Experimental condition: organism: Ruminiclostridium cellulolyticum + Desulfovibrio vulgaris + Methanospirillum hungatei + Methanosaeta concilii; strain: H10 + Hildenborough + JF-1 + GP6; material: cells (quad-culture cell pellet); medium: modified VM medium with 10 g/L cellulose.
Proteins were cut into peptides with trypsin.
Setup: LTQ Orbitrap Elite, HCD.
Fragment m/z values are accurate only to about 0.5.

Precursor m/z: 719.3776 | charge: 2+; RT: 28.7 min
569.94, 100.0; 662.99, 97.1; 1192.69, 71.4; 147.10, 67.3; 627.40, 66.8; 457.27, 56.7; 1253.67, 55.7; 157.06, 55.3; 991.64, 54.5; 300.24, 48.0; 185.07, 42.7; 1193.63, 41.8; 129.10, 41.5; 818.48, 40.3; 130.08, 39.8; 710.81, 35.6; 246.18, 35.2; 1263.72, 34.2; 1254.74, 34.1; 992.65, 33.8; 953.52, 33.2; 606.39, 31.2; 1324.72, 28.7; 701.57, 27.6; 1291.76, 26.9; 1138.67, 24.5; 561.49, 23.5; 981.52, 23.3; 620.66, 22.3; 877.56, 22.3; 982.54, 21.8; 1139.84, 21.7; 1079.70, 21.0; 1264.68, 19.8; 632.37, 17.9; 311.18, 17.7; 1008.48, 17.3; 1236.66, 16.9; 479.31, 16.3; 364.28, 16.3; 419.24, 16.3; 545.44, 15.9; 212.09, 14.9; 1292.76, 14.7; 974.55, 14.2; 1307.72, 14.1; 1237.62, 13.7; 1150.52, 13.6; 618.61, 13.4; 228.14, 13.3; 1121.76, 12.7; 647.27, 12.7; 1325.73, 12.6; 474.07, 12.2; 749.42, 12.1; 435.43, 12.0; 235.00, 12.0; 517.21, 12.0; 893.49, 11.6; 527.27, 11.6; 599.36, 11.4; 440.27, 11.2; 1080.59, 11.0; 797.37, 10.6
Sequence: IADFNTRYPNVK
Reliability: 99%
PTMs: none
Chemical formula: C65H100N18O19
Precursor error: -0.4 ppm
Share of listed intensity explained: 70%
Bond coverage: 9 of 11
Source protein: Extracellular solute-binding protein family 1 (Ccel_2112, B8I424)
Protein's organism: Ruminiclostridium cellulolyticum
Observed mass: 1436.741 Da
Cleavage: one end was not made by the enzyme
Explained peaks:
569.94, 100.0 y9²⁺; 662.99, 97.1 y11²⁺; 1192.69, 71.4 b10; 147.10, 67.3 y1; 627.40, 66.8 y10²⁺; 457.27, 56.7 y4; 1253.67, 55.7 y10; 157.06, 55.3 a2; 991.64, 54.5 y8; 300.24, 48.0 b3; 185.07, 42.7 b2; 1193.63, 41.8 b10 isotope; 129.10, 41.5 y1-H2O; 818.48, 40.3 b7; 130.08, 39.8 none; 710.81, 35.6 precursor-H2O²⁺; 246.18, 35.2 y2; 1263.72, 34.2 none; 1254.74, 34.1 y10 isotope; 992.65, 33.8 y8 isotope; 953.52, 33.2 none; 606.39, 31.2 none; 1324.72, 28.7 y11; 701.57, 27.6 none; 1291.76, 26.9 b11; 1138.67, 24.5 y9; 561.49, 23.5 b5; 981.52, 23.3 b8; 620.66, 22.3 none; 877.56, 22.3 y7; 982.54, 21.8 none; 1139.84, 21.7 y9 isotope; 1079.70, 21.0 none; 1264.68, 19.8 none; 632.37, 17.9 none; 311.18, 17.7 none; 1008.48, 17.3 none; 1236.66, 16.9 y10-NH3; 479.31, 16.3 none; 364.28, 16.3 none; 419.24, 16.3 a4; 545.44, 15.9 none; 212.09, 14.9 none; 1292.76, 14.7 b11 isotope; 974.55, 14.2 y8-NH3; 1307.72, 14.1 y11-NH3; 1237.62, 13.7 y10-NH3 isotope; 1150.52, 13.6 none; 618.61, 13.4 none; 228.14, 13.3 y2-H2O; 1121.76, 12.7 none; 647.27, 12.7 none; 1325.73, 12.6 y11 isotope; 474.07, 12.2 none; 749.42, 12.1 none; 435.43, 12.0 none; 235.00, 12.0 none; 517.21, 12.0 none; 893.49, 11.6 none; 527.27, 11.6 none; 599.36, 11.4 none; 440.27, 11.2 y4-NH3; 1080.59, 11.0 none; 797.37, 10.6 none